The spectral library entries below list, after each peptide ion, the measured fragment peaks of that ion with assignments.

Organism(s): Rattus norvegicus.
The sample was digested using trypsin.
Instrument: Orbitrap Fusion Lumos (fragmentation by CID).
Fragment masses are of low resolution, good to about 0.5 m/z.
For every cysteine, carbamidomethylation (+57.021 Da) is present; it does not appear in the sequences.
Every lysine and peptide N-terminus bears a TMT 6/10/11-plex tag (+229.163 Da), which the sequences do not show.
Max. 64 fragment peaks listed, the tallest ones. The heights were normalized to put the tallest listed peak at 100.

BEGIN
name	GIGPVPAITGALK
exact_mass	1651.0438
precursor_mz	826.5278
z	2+
#m/z|intensidad|asignación
999.7|100|y(8)
653.4|53|b(5)
817.5|45|precursor-H2O++
625.5|41|a(5)
1252.8|40|y(11)
718.4|27|y(5)
1195.9|24|y(10)
1276.9|18|b(12)
400.3|18|b(2)
703.5|17|
372.4|15|a(2)
717.0|14|
810.4|13|
793.6|13|
376.3|12|y(1)
805.7|12|
1495.9|12|
1498.0|11|
815.3|11|
1495.0|11|
713.5|10|
617.4|10|y(4)
1121.1|9|
646.8|9|
457.4|9|b(3)
794.6|9|
590.1|9|
1163.6|9|b(11)
934.5|9|b(8)
994.2|8|
967.0|8|
811.4|8|
785.2|8|
856.1|8|
802.7|8|
782.3|8|
759.9|7|
489.3|7|y(2)
875.0|7|
790.7|7|
731.5|7|
622.7|7|
1035.7|7|b(9)
906.5|7|a(8)
796.6|7|
798.2|7|
856.8|7|
748.1|7|
904.3|6|
813.5|6|y(6)-H2O
546.4|6|
697.1|6|
661.1|6|
878.3|6|
758.8|6|
1092.6|6|b(10)
804.6|6|
768.4|6|
1024.8|6|
871.8|6|
1011.3|6|
624.4|6|
862.2|5|
801.5|5|
END
Confidence: near certain, 99%